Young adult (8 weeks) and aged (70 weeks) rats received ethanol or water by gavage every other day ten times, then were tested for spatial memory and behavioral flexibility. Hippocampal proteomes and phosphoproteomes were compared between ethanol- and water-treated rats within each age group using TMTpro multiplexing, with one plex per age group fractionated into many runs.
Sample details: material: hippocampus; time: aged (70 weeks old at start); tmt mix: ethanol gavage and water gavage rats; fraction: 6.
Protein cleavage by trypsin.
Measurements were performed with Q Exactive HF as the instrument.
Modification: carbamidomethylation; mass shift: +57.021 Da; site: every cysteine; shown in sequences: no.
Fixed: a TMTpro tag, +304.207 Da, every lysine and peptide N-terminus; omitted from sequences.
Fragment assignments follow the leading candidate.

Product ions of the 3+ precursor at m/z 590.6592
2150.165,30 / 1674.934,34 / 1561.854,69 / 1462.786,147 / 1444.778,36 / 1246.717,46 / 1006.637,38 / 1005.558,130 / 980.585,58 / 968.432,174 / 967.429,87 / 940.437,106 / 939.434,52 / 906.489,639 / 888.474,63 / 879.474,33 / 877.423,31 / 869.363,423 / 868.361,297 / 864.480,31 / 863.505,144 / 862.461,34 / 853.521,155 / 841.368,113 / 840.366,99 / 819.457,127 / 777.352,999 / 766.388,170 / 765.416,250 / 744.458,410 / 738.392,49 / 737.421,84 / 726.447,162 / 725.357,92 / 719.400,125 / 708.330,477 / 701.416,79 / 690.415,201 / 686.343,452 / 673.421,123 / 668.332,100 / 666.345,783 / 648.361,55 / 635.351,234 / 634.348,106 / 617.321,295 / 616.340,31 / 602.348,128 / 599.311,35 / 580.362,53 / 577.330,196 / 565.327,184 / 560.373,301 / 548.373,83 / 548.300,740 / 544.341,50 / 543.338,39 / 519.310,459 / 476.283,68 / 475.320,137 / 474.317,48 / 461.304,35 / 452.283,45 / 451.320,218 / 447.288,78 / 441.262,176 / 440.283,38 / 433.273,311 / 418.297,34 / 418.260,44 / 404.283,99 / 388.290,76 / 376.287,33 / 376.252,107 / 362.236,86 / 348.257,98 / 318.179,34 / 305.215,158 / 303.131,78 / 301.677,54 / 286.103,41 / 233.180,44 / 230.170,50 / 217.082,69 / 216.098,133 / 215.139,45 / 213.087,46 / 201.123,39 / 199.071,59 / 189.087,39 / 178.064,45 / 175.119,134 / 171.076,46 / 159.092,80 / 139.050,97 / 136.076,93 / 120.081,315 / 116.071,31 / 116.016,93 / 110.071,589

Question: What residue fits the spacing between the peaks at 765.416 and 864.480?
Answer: gap=99.064; residue=valine (V); residue mass=99.068

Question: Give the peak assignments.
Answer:
- 175.119: y1 +R
- 476.283: y4 +STI
- 577.330: y5 +T
- 690.415: y6 +L
- 819.457: y7 +E
- 906.489: y8 +S
- 1005.558: y9 +V
- 404.283: b1 +V
- 519.310: b2 +D
- 666.345: b3 +M(ox)
- 765.416: b4 +V
- 864.480: b5 +V
- 888.474: y8-H2O
- 602.348: b3-CH4SO
- 701.416: b4-CH4SO
- 376.287: a1
- 737.421: a4
- 305.215: tag ion

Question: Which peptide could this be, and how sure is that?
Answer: {"VDM(ox)VVSELTSTIR": "99%"}